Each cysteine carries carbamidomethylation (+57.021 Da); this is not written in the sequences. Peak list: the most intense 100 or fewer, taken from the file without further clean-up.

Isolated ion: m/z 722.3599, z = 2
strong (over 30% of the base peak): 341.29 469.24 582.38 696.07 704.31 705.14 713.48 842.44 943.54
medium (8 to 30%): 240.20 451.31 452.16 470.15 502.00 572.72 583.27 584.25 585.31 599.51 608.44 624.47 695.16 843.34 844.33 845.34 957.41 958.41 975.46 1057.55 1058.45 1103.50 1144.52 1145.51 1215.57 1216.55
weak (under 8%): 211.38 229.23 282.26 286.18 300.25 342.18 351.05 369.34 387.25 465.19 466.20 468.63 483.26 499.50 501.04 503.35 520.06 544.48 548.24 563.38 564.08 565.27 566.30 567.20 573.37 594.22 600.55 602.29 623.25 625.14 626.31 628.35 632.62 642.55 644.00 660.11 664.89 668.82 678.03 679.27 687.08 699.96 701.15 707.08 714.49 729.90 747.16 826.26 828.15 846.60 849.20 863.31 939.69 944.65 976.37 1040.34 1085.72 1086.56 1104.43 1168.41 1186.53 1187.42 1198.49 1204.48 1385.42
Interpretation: EVASNTEMIQTSK[Label:13C(6)]
Confidence: 99%
Modifications: a heavy SILAC label on K13
Molecular formula: C52[13C]6H100N16O24S
Calculated mass: 1442.7018 Da
Mass error: +2.4 ppm
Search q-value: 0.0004
Protein: Keratin, type I cytoskeletal 15 (Krt15, Q61414)
Taxon: Mus musculus
Order not shown by the fragments: E1-V2, E7-M8, S12-K13
Ion assignments: y2 +SK[Label:13C(6)] 240.20; y3 +T 341.29; y4 +Q 469.24; y5 +I 582.38; y7 +EM 842.44; y8 +T 943.54; y9 +N 1057.55; y10 +S 1144.52; y10^2+ 572.72; y11 +A 1215.57; y11^2+ 608.44; b2 +EV 229.23; b3 +A 300.25; b4 +S 387.25; b6 +NT 602.29; b9 +EMI 975.46; b10 +Q 1103.50; b11 +T 1204.48; y4-H2O 451.31; y11-H2O^2+ 599.51; b3-H2O 282.26; b4-H2O 369.34; b5-H2O 483.26; b6-H2O 584.25; b8-H2O 844.33; b9-H2O 957.41; b11-H2O 1186.53; y4 13C 470.15; y5 13C 583.27; y7 13C 843.34; y8 13C 944.65; b9 13C 976.37; y9 13C 1058.45; b10 13C 1104.43; y10 13C 1145.51; y11 13C 1216.55

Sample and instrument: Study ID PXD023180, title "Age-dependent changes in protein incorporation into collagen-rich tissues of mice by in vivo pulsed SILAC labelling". The sample under study is from Mus musculus. Recorded for this sample: treatment: pulsed SILAC heavy lysine diet. The proteins were cleaved with trypsin. MS2 fragmentation method: CID. Fragment tolerance: 0.5 m/z.